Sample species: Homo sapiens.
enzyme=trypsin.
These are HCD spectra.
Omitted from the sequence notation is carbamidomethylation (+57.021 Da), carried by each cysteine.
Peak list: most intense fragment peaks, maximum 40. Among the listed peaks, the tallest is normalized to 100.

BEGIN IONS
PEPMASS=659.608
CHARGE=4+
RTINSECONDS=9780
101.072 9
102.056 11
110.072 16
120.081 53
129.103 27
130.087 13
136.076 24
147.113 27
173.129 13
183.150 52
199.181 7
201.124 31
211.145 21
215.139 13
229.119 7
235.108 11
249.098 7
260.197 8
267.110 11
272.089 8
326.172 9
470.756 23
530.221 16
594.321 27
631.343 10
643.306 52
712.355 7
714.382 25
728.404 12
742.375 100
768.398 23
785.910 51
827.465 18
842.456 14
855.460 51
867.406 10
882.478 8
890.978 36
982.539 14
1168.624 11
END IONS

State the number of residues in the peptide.
It has 23 residues.

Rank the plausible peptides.
RDEELVLPIN[+0.9840]SSLSVTLHQDQLK (firm)

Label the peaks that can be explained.
immonium Q (101.07), immonium E (102.06), immonium H (110.07), y(1)-H2O (129.10), y(1)-NH3 (130.09), y(1) (147.11), SL-CO internal (173.13), LP-CO internal (183.15), SL internal (201.12), LP internal (211.15), TL internal (215.14), IN[+0.9840] internal (229.12), y(2) (260.20), PIN[+0.9840] internal (326.17), b(4) (530.22), y(16)+++ (594.32), y(5) (631.34), b(5) (643.31), a(6) (714.38), b(6) (742.38), y(6) (768.40), y(14)++ (785.91), a(7) (827.47), y(15)++ (842.46), b(7) (855.46), y(16)++ (890.98), y(8) (982.54)

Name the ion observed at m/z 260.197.
The ion observed at m/z 260.197 is y(2). It represents the last 2 residues (LK), charge 1+.